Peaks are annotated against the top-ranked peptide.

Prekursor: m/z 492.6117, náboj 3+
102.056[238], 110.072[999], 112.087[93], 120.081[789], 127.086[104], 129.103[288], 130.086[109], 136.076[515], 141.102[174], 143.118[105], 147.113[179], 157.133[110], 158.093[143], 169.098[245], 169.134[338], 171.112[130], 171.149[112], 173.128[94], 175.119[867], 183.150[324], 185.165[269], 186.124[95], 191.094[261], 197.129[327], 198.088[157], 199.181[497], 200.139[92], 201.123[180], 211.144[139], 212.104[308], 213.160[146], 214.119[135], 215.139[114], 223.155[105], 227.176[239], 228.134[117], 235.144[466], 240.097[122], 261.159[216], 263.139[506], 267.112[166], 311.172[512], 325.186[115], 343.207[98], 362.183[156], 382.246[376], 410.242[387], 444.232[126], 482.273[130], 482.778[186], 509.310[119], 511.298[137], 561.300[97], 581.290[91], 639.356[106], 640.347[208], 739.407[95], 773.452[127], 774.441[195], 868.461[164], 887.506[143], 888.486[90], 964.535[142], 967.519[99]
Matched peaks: 147.113 -> y1 +K, 261.159 -> y2 +N, 511.298 -> y4 +HL, 640.347 -> y5 +E, 739.407 -> y6 +V, 868.461 -> y7 +E, 967.519 -> y8 +V, 197.129 -> b2 +[Delta:H(2)C(2)]-LG, 311.172 -> b3 +N, 410.242 -> b4 +V, 509.310 -> b5 +V, 129.103 -> y1-H2O, 130.086 -> y1-NH3, 169.134 -> a2, 382.246 -> a4, 102.056 -> Imm-E, 110.072 -> Imm-H
Possible sequences: {"[Delta:H(2)C(2)]-LGNVVVEVEHLNK": "very likely, 90%"}
Modifications: an acetaldehyde adduct on the N-terminus | Theoretical neutral mass: 1474.8144 Da | Cleavages seen: 10 of 12 | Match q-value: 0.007 | Protein match: Energy-dependent translational throttle protein EttA (ettA, A0ABY3Z888) | Position in protein: 317-329 | Observed mass: 1474.813 Da | Residues whose order the peaks leave open: L1-G2, H10-L11

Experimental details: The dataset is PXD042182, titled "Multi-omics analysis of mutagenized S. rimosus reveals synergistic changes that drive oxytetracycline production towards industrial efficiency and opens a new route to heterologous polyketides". Organism: Streptomyces rimosus subsp. rimosus. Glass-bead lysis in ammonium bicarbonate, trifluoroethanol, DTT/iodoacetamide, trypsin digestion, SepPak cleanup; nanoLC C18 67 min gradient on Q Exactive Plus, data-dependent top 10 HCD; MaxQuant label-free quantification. Recorded for this sample: material: cells. The protease here was trypsin. Charge deconvolution was applied to those fragments whose charge was readable.